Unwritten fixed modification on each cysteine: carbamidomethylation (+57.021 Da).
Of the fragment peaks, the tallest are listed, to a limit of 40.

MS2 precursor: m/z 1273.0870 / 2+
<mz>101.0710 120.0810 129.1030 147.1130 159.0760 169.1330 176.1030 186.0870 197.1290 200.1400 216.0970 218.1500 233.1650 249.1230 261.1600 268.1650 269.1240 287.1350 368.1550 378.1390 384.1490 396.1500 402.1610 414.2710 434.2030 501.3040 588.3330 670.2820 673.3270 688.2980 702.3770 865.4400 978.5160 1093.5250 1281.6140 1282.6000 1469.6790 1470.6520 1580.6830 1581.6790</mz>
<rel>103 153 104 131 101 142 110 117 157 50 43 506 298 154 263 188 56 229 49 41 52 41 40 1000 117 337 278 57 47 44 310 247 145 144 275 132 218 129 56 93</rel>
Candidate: IFTGQGSQEQGMGMDLYNSSPVAK (fairly high, 90%)
Formula: C108H169N29O38S2
Monoisotopic mass: 2544.1625 Da
Share of listed intensity explained: 86%
Matched peaks:
414.2710 y4
218.1500 y2
501.3040 y5
702.3770 y7
233.1650 a2
588.3330 y6
1281.6140 y12
261.1600 b2
865.4400 y8
287.1350 internal TGQ
1469.6790 y14
268.1650 internal PVA
197.1290 internal PV
249.1230 internal FT
120.0810 immonium F
978.5160 y9
169.1330 internal PV-28
147.1130 y1
434.2030 internal FTGQ
186.0870 internal GQ
129.1030 y1-18
101.0710 immonium Q
159.0760 internal TG
269.1240 internal TGQ-18
200.1400 y2-18
673.3270 b7-18
216.0970 internal SQ
402.1610 internal GSQE

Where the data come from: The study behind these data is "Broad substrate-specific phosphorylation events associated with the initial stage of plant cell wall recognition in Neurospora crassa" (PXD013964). Species: Neurospora crassa. Recorded for this sample: strain: FGSC 2489; genotype: wild type; medium: Vogel's salts, pre-grown on 2% sucrose; treatment: glucomannodextrins; dose: 2 mM; time: 2 minute. Proteins were subjected to digestion with trypsin. Instrument: Q Exactive.